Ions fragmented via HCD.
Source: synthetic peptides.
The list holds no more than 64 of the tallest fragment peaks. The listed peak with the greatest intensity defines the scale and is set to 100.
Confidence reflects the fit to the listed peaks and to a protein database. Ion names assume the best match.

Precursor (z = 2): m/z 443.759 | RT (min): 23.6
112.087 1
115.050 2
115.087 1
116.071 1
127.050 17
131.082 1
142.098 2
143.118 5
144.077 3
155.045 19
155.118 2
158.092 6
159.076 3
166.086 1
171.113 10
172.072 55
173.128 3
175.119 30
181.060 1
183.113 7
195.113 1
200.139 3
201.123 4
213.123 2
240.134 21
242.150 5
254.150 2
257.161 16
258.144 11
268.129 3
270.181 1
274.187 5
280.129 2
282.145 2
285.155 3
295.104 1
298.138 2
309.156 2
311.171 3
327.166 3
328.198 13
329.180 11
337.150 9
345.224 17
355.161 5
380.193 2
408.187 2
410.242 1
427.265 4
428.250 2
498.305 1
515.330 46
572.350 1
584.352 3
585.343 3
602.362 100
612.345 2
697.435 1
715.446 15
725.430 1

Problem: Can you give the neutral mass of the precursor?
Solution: Take the m/z, subtract 1.00728, multiply what remains by 2, and you get 885.503 Da.

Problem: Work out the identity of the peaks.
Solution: [(175.119, "y1 +R"), (274.187, "y2 +V"), (345.224, "y3 +A"), (515.330, "y5 +AV"), (602.362, "y6 +S"), (715.446, "y7 +I"), (172.072, "b2 +GN"), (285.155, "b3 +I"), (158.092, "y1-17"), (328.198, "y3-17"), (427.265, "y4-17"), (498.305, "y5-17"), (584.352, "y6-18"), (697.435, "y7-18"), (155.045, "b2-17"), (268.129, "b3-17"), (355.161, "b4-17"), (144.077, "a2"), (257.161, "a3"), (131.082, "int. SA-28"), (143.118, "int. AV-28"), (159.076, "int. SA"), (171.113, "int. AV"), (173.128, "int. IS-28"), (183.113, "int. IS-18"), (201.123, "int. IS"), (240.134, "int. SAV-18"), (242.150, "int. AVA"), (258.144, "int. SAV"), (270.181, "int. VAV"), (329.180, "int. SAVA"), (112.087, "R-17 immonium")]

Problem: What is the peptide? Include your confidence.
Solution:
#1 GNISAVAVR [99%]

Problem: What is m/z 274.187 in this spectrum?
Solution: Ion y2 is the peak at m/z 274.187: the last 2 residues (VR), charge 1+.